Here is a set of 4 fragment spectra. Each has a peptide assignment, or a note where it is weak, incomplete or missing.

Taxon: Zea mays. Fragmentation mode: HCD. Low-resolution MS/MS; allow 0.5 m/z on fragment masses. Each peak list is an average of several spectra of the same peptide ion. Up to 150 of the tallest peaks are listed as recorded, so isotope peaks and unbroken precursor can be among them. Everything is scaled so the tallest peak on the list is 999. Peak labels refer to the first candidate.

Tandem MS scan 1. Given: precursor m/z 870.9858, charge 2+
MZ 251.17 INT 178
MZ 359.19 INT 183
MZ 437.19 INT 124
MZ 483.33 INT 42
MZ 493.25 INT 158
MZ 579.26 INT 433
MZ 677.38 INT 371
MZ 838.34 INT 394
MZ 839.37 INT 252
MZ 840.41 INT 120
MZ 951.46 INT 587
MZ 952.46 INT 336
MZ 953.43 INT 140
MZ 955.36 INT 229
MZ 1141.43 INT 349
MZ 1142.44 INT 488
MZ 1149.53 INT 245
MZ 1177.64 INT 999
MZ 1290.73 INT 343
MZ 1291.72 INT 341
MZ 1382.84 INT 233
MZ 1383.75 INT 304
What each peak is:
579.26: y4
838.34: y7
951.46: y8
1177.64: y10
1290.73: y11
677.38: b6
839.37: y7 13C
952.46: y8 13C
1291.72: y11 13C
Peptide call: AIEHILILSGDQLYR, probability 90%
Mods: none
Theoretical neutral mass: 1739.9570 Da
Bond coverage: 6 of 14
Residues whose order the peaks leave open: A1-H4, S9-D11, Q12-R15

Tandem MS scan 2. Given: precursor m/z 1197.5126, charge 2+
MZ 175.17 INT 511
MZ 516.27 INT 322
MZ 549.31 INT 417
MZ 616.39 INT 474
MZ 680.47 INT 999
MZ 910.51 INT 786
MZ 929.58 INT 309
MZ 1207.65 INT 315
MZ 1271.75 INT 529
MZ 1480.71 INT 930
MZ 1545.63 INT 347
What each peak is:
680.47: y6
910.51: y8
1271.75: y11
549.31: b5
Peptide call: C(cam)SDVSSTIDASLTM(ox)VMGDDM(ox)VK, probability 45% or C(cam)SDVSSTIDASLTMVM(ox)GDDM(ox)VK, probability 10%

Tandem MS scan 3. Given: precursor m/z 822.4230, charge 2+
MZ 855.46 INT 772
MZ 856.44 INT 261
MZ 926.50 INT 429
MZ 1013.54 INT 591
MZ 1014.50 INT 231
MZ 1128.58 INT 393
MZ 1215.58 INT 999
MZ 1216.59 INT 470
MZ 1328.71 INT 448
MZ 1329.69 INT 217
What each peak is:
855.46: y8
926.50: y9
1013.54: y10
1128.58: y11
1215.58: y12
1328.71: y13
856.44: y8 13C
1014.50: y10 13C
1216.59: y12 13C
1329.69: y13 13C
Peptide call: EWLSDSAIGSNPVLR, probability 90%
Mods: none
Theoretical neutral mass: 1642.8315 Da
Bond coverage: 6 of 14
Residues whose order the peaks leave open: E1-W2, I8-R15

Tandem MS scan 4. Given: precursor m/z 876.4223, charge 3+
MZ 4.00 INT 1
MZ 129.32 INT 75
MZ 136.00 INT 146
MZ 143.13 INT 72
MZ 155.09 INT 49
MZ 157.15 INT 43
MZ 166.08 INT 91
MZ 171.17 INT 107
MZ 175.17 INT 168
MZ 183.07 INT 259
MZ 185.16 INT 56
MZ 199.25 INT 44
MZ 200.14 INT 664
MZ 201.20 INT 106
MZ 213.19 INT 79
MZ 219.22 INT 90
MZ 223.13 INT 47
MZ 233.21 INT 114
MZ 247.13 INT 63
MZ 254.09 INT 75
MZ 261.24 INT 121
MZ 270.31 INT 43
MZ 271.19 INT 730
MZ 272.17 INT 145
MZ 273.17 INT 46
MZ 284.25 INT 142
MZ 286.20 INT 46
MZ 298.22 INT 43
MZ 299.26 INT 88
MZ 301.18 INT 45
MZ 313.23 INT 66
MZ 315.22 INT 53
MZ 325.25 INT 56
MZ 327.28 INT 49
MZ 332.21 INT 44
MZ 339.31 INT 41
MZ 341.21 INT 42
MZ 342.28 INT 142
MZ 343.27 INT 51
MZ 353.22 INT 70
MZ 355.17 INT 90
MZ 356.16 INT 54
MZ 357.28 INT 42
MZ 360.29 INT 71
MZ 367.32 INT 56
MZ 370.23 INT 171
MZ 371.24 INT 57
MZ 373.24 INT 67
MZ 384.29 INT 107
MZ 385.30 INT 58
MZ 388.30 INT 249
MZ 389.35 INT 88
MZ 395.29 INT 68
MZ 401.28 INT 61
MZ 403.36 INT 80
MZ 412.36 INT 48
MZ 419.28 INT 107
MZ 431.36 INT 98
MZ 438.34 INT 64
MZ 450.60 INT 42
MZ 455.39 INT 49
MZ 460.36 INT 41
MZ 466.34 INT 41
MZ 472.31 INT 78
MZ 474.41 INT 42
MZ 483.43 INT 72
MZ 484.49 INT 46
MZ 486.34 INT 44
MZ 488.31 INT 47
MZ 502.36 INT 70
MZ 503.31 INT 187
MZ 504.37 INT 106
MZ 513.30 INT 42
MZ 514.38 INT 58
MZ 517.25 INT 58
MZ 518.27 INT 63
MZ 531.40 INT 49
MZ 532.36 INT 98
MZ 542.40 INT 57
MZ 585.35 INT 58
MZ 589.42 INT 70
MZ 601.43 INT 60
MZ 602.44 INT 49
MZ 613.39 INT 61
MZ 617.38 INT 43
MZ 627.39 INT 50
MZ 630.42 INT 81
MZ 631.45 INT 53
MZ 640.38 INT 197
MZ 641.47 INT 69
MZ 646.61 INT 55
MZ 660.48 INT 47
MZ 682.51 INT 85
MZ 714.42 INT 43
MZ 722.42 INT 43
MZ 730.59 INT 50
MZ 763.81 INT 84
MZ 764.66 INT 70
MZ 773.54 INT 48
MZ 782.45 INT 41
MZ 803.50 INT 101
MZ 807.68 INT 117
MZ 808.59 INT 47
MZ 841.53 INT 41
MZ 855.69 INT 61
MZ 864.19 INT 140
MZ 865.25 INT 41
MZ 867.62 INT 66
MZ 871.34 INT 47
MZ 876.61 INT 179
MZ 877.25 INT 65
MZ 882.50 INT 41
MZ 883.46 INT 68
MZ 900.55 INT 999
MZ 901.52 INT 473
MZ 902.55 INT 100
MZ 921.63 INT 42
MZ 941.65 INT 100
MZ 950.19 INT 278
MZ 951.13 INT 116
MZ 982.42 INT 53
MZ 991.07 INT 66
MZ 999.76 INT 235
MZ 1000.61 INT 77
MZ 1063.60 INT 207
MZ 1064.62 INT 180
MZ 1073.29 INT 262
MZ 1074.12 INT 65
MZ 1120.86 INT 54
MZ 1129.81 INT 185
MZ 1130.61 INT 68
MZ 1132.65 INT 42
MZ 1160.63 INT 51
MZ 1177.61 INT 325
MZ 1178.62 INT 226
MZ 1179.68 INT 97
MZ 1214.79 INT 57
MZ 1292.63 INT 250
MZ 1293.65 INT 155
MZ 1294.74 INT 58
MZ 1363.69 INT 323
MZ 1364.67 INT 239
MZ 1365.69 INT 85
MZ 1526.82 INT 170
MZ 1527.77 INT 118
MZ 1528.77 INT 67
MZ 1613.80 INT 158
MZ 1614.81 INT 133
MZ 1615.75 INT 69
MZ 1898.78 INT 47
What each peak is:
175.17: y1
388.30: y3
503.31: y4
640.38: y5
803.50: y6
900.55: y7
1063.60: y8
532.36: y8²⁺
1177.61: y9
1292.63: y10
1363.69: y11
682.51: y11²⁺
1526.82: y12
763.81: y12²⁺
1613.80: y13
807.68: y13²⁺
864.19: y14²⁺
921.63: y15²⁺
950.19: y16²⁺
999.76: y17²⁺
1073.29: y18²⁺
1129.81: y19²⁺
1214.79: y21²⁺
200.14: b2
271.19: b3
370.23: b4
483.43: b5
630.42: b6
157.15: y1-H2O
486.34: y4-NH3
882.50: y7-H2O
183.07: b2-NH3
353.22: b4-NH3
466.34: b5-NH3
613.39: b6-NH3
542.40: b11-H2O²⁺
342.28: a4
136.00: Y immonium
389.35: y3 13C
641.47: y5 13C
1178.62: y9 13C
1293.65: y10 13C
1364.67: y11 13C
1527.77: y12 13C
1614.81: y13 13C
Peptide call: AQAVLFVGDLSYADNYPYHDNVR, probability 99%
Mods: none
Theoretical neutral mass: 2626.2452 Da
Bond coverage: 20 of 22
Residues whose order the peaks leave open: A1-Q2, N21-V22